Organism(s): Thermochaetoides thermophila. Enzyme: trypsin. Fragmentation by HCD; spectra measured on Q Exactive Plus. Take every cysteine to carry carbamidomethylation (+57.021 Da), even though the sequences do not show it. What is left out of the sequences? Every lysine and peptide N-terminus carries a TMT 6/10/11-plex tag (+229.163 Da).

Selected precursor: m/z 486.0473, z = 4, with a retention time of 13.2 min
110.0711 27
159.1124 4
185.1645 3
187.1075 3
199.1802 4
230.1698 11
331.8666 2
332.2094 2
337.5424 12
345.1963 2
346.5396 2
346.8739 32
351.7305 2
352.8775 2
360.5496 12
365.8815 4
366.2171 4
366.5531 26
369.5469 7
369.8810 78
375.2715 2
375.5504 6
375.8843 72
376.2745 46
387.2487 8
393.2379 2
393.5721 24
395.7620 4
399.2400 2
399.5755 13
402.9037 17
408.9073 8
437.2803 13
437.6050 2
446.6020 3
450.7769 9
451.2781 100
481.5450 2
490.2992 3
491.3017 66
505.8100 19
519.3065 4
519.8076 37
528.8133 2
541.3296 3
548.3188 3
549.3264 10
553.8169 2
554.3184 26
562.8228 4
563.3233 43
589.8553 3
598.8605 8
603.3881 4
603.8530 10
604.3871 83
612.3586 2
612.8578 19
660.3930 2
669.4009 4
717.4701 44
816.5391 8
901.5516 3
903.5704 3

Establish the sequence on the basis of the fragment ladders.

The uncharged mass of the precursor at m/z 486.0473 (4+) is 1940.160 Da.

y ladder, read from the C-terminal end, beginning with water plus a proton (19.018):
y1 376.2745: +357.2567 = K(+229.16)
y2 491.3017: +115.0272 = D
y3 604.3871: +113.0854 = L/I
y4 717.4701: +113.0830 = L/I
y5 816.5391: +99.0690 = V
y6 903.5704: +87.0313 = S
Going from the last y ion to the whole peptide (MH+): 1037.60 = a stretch that the mass alone does not identify

Beginning at a proton (1.007), read the b ions from the N-terminus:
b1 345.1963: +344.1890 = D with the terminal +229.16
b(n) 901.5516: +556.3553 = a stretch that the mass alone does not identify

From b 901.5516, y 903.5704 and the neutral mass: 137.05 = H

What the steps support is D{556.3553}HSVLLDK; they leave the rest open. Leu and Ile weigh the same, so both are written L.

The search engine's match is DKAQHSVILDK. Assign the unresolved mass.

K[+229.1629]AQ weighs 556.354, for the gap of 556.3553.
Whole peptide: calculated 1940.166 Da, measured 1940.160.

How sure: 0.99
Fragment ions: 110.0711 immonium H, 159.1124 internal SV-28, 187.1075 internal SV, 230.1698 cleaved tag, 345.1963 b1, 346.8739 b5(3+), 351.7305 b2(2+), 375.8843 b6(3+), 376.2745 y1, 387.2487 b3(2+), 408.9073 b7(3+), 446.6020 b8(3+), 451.2781 b4(2+), 481.5450 p-18(4+), 491.3017 y2, 519.8076 b5(2+), 554.3184 b6-18(2+), 563.3233 b6(2+), 603.8530 b7-18(2+), 604.3871 y3, 612.8578 b7(2+), 660.3930 b8-18(2+), 669.4009 b8(2+), 717.4701 y4, 816.5391 y5, 901.5516 b4, 903.5704 y6